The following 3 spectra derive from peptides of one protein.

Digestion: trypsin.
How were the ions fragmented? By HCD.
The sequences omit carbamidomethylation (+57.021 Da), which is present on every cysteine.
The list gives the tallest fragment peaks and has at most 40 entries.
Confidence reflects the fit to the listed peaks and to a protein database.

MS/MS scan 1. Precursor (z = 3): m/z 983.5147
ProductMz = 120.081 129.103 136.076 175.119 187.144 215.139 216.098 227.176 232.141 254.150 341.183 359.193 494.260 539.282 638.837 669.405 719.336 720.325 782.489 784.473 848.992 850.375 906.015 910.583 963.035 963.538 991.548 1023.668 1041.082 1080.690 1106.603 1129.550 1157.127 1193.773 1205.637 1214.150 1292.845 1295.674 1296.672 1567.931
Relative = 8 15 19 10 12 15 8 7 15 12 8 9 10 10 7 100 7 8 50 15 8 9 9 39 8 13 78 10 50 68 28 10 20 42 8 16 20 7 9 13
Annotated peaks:
- 175.119: y1 +R
- 232.141: y2 +G
- 669.405: y6
- 782.489: y7 +L
- 910.583: y8 +K
- 1023.668: y9 +L
- 1080.690: y10 +G
- 1193.773: y11 +L
- 1292.845: y12 +V
- 1567.931: y15 +GSM
- 784.473: y15++
- 848.992: y16++ +E
- 906.015: y17++ +N
- 963.035: y18++ +N
- 991.548: y19++ +G
- 1041.082: y20++ +V
- 1106.603: y21++ +M
- 1157.127: y22++ +T
- 1214.150: y23++ +N
- 1295.674: y24++ +Y
- 215.139: b2 +LT
- 359.193: b4 +GS
- 1205.637: y23-NH3++
- 254.150: b3-H2O
- 341.183: b4-H2O
- 719.336: b7-H2O
- 720.325: b7-NH3
- 850.375: b8-H2O
- 187.144: a2
- 216.098: internal NT
- 227.176: internal LL
- 136.076: Y immonium
- 963.538: y18++ iso1
Sequence: LTGSYNTMVGNNEGSMVLGLKLPNLLGR
ID confidence: 99%

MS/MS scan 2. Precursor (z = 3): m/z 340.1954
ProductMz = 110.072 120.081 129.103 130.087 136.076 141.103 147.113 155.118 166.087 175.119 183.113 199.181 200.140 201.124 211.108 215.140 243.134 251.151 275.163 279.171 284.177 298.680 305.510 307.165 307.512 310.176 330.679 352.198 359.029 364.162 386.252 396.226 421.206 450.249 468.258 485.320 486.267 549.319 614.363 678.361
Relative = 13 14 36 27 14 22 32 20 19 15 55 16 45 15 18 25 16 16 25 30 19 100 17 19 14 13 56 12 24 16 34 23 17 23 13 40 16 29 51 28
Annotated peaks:
- 147.113: y1 +K
- 450.249: y3 +M[Oxidation]R
- 549.319: y4 +V
- 275.163: y4++
- 678.361: y5 +E
- 396.226: y6++ +I
- 129.103: y1-H2O
- 130.087: y1-NH3
- 386.252: y3-CH4SO
- 485.320: y4-CH4SO
- 614.363: y5-CH4SO
- 330.679: y5-H2O++
- 211.108: b2-NH3
- 200.140: a2
Sequence: NLIEVM[Oxidation]RK
ID confidence: 99%

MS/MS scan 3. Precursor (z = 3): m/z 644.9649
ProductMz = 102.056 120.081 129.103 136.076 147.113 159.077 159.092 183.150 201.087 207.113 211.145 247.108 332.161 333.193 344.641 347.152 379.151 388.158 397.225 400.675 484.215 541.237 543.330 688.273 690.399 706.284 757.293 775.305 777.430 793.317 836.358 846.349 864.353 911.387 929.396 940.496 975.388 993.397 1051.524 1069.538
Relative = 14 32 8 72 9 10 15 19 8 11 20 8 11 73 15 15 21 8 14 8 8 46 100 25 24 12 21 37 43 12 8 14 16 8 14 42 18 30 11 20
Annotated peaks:
- 147.113: y1 +K
- 333.193: y2 +W
- 543.330: y4 +PI
- 690.399: y5 +F
- 777.430: y6 +S
- 940.496: y7 +Y
- 1069.538: y8 +E
- 706.284: b6
- 793.317: b7 +S
- 864.353: b8 +A
- 993.397: b9 +E
- 129.103: y1-H2O
- 1051.524: y8-H2O
- 484.215: b4-H2O
- 541.237: b5-H2O
- 688.273: b6-H2O
- 344.641: b6-H2O++
- 775.305: b7-H2O
- 388.158: b7-H2O++
- 846.349: b8-H2O
- 929.396: b9-CH4SO
- 975.388: b9-H2O
- 102.056: a1
- 836.358: a8
- 159.077: internal SA
- 183.150: internal PI-CO
- 201.087: internal AE
- 211.145: internal PI
- 332.161: internal SFP
- 397.225: internal PIW
- 120.081: F immonium
- 136.076: Y immonium
- 159.092: W immonium
Sequence: ETDRGM[Oxidation]SAEYSFPIWK
ID confidence: 99%

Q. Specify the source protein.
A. Sorting and assembly machinery component 50 homolog (SAMM50, Q9Y512, Homo sapiens).

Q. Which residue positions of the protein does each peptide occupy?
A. NLIEVMRK (75-82), LTGSYNTMVGNNEGSMVLGLKLPNLLGR (128-155), ETDRGMSAEYSFPIWK (206-221).

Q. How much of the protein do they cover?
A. The peptides include 52 of the 469 residues of the protein (11%).